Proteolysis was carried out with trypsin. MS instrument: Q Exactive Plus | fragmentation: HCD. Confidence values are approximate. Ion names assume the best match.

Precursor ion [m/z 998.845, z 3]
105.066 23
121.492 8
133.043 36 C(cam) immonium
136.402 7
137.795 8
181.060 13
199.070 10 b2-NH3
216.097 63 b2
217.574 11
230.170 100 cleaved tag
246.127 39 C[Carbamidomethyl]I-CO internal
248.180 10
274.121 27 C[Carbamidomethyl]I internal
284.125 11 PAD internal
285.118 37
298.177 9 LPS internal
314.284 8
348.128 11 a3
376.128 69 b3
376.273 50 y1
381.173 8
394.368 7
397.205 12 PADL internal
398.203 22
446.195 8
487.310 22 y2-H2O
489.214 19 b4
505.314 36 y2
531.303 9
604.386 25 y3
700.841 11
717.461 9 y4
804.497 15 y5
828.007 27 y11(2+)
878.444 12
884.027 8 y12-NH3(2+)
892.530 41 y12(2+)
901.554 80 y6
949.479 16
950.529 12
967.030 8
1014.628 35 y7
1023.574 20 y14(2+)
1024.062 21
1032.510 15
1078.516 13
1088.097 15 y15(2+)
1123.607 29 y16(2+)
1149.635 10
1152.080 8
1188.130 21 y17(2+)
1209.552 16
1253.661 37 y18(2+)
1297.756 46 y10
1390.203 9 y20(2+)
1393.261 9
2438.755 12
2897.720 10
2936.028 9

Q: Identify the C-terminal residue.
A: That is lysine (K).

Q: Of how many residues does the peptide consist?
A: 22 residues in total.

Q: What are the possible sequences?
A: {"SQC[Carbamidomethyl]IMEAEFDEK[TMT6plex]PADLPSLVEK[TMT6plex]": "99%"}